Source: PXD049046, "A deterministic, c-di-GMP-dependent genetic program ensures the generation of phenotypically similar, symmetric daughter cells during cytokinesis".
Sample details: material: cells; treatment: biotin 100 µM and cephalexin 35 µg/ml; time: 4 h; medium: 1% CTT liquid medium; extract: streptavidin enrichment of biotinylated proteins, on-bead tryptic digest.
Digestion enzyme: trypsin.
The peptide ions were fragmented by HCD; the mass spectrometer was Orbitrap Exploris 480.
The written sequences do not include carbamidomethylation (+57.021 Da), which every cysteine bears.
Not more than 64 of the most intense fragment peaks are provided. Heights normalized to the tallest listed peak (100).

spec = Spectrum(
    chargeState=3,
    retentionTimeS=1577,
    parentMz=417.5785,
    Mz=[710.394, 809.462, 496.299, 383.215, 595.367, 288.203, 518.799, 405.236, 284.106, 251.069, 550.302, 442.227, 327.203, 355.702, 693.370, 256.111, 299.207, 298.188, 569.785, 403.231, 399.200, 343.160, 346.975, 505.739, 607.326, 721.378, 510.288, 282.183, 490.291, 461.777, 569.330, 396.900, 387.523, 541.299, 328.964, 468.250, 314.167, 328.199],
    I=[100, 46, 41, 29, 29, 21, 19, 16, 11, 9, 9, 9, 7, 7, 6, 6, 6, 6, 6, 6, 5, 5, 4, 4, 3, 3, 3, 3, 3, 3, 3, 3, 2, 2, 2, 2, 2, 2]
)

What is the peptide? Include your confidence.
{"TIGGLVDVLHAR": "near certain, 99%"}

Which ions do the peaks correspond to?
y5 2+ = 298.188 | int(GGLV) = 327.203 | y6 2+ = 355.702 | y3 = 383.215 | y7 2+ = 405.236 | y8 2+ = 461.777 | y9 2+ = 490.291 | y4 = 496.299 | y10-NH3 2+ = 510.288 | y10 2+ = 518.799 | y5 = 595.367 | y6-NH3 = 693.370 | y6 = 710.394 | y7 = 809.462